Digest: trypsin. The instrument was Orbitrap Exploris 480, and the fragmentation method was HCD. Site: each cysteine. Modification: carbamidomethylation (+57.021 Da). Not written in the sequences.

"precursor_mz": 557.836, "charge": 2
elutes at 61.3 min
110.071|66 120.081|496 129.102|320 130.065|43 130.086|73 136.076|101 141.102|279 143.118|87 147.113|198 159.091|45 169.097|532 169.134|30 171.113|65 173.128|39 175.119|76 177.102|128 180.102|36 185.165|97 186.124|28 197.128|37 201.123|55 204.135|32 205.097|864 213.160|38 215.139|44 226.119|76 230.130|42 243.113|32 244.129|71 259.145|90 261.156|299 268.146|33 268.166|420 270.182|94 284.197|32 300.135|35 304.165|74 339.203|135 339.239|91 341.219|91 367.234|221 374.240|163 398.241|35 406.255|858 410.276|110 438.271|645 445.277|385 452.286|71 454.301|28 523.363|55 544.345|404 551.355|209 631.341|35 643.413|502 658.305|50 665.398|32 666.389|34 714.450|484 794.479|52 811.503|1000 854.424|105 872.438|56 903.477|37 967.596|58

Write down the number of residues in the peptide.
Residue count: 11.

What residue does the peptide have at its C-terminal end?
Lysine [K].

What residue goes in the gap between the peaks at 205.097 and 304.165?
Difference 99.068, in line with valine (V) (residue mass 99.068).

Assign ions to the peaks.
y1 +K 147.113
y2 +N 261.156
y3 +I 374.240
y4 +A 445.277
y5 +V 544.345
y6 +V 643.413
y7 +A 714.450
y8 +P 811.503
y8(2+) 406.255
y10 +GV 967.596
b2 +FG 205.097
b3 +V 304.165
y1-H2O 129.102
y1-NH3 130.086
y2-NH3 244.129
y8-NH3 794.479
a2 177.102
int(PA-CO) 141.102
int(AV-CO) 143.118
int(PA) 169.097
int(VP-CO) 169.134
int(AV) 171.113
int(VP) 197.128
int(VPA) 268.166
int(AVV) 270.182
int(VAI) 284.197
int(AVVA) 341.219
int(VPAV) 367.234
int(VAIN) 398.241
int(PAVVA) 438.271
int(PAVVAI) 551.355
immonium F 120.081

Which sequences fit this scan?
FGVPAVVAINK - almost certain